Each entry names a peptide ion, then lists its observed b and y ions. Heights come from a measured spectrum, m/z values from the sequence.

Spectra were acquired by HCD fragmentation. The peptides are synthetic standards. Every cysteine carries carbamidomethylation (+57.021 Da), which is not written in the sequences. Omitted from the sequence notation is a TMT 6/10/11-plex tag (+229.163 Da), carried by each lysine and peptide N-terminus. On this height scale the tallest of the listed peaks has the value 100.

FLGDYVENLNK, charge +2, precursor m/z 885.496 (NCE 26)
376.276 26 y1
377.239 45 b1
490.319 65 y2
547.344 10 b3
603.403 11 y3
662.371 100 b4
697.380 2 y10++
717.446 29 y4
825.434 19 b5
846.488 30 y5
924.503 23 b6
945.557 18 y6
1053.545 19 b7
1108.620 64 y7
1167.588 9 b8
1223.647 7 y8
1280.668 40 y9
1393.752 22 y10

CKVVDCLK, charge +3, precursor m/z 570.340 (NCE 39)
325.199 1 y3++
374.233 40 b2++
376.276 47 y1
390.201 17 b1
423.767 50 b3++
473.301 27 b4++
489.360 16 y2
530.815 100 b5++
610.830 16 b6++
649.390 42 y3
660.410 9 y7++
667.372 6 b7++
764.417 20 y4
846.527 3 b3
863.486 12 y5
945.596 2 b4
962.554 5 y6
1060.623 5 b5

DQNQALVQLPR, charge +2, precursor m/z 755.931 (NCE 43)
175.119 42 y1
272.172 59 y2
345.197 87 b1
385.256 14 y3
473.256 26 b2
513.314 14 y4
587.299 33 b3
612.383 12 y5
715.357 64 b4
725.467 13 y6
786.394 100 b5
796.504 22 y7
899.478 72 b6
924.562 12 y8
998.547 35 b7
1038.605 11 y9
1126.605 12 b8
1166.664 38 y10
1239.689 4 b9

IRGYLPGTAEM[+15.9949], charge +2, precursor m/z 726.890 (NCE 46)
166.053 100 y1
295.096 8 y2
343.254 37 b1
416.766 24 b5++
465.292 27 b6++
493.803 57 b7++
499.355 27 b2
544.327 27 b8++
556.377 22 b3
579.845 6 b9++
719.440 53 b4
832.524 51 b5
986.598 35 b7
1087.646 14 b8

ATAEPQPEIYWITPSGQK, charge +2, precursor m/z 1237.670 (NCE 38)
301.207 27 b1
376.276 27 y1
402.255 35 b2
473.292 45 b3
504.334 8 y2
561.356 17 y3
602.335 100 b4
648.388 6 y4
699.387 11 b5
745.441 88 y5
827.446 31 b6
846.488 36 y6
959.572 12 y7
1053.541 10 b8
1145.652 8 y8
1166.625 6 b9
1308.715 5 y9
1329.689 4 b10
1421.799 1 y10
1515.768 2 b11
1647.894 2 y12

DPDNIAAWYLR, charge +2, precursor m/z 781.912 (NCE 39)
175.119 52 y1
288.203 4 y2
345.197 84 b1
451.266 4 y3
557.277 25 b3
637.346 6 y4
671.320 25 b4
708.383 6 y5
779.420 10 y6
784.404 16 b5
855.441 23 b6
926.478 39 b7
1006.547 38 y8
1112.557 10 b8
1121.574 4 y9
1218.627 100 y10

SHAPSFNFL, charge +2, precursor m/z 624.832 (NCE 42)
132.102 2 y1
279.170 7 y2
311.679 9 b4++
317.202 19 b1
355.195 28 b5++
428.729 3 b6++
454.261 73 b2
485.751 5 b7++
525.298 100 b3
622.351 2 b4
709.383 10 b5
856.451 2 b6
970.494 4 b7

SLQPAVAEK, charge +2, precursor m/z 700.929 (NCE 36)
317.202 26 b1
376.276 26 y1
422.260 1 y6++
430.286 38 b2
505.318 13 y2
558.345 83 b3
576.355 32 y3
655.398 2 b4
675.424 13 y4
726.435 16 b5
746.461 8 y5
825.503 18 b6
843.514 100 y6
896.540 7 b7
971.572 11 y7
1025.583 9 b8
1084.656 10 y8

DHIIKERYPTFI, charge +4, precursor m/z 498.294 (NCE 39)
132.102 41 y1
241.632 13 b2++
279.170 17 y2
298.174 7 b3++
345.197 81 b1
354.716 2 b4++
355.899 4 b5+++
398.913 3 b6+++
450.947 53 b7+++
477.271 3 y4
482.256 100 b2
505.301 11 b8+++
533.345 10 b5++
537.652 13 b9+++
571.335 42 b10+++
595.340 19 b3
597.866 19 b6++
620.357 7 b11+++
641.871 25 y8++
675.917 13 b7++
698.414 27 y9++
708.424 4 b4
754.956 9 y10++
757.448 5 b8++
856.498 6 b10++

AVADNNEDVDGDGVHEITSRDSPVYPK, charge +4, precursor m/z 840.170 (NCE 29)
301.207 33 b1
376.276 33 y1
400.276 33 b2
471.313 33 b3
473.328 100 y2
586.340 50 b4
586.651 25 y13+++
636.392 25 y3
638.681 17 y15+++
639.356 17 y9++
689.880 25 y10++
696.030 17 y17+++
700.383 42 b5
746.422 33 y11++
810.943 33 y12++
814.426 42 b6
879.473 58 y13++
919.545 8 y6
943.468 25 b7
957.518 25 y15++
963.123 8 y24+++
1043.542 25 y17++
1058.495 50 b8
1101.055 33 y18++
1150.590 8 y19++
1272.591 17 b10
1444.639 17 b12

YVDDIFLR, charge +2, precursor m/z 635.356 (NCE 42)
175.119 75 y1
288.203 9 y2
393.234 25 b1
435.271 8 y3
492.302 10 b2
548.355 59 y4
607.329 23 b3
663.382 26 y5
722.356 100 b4
778.409 4 y6
835.440 23 b5
877.478 6 y7
982.508 7 b6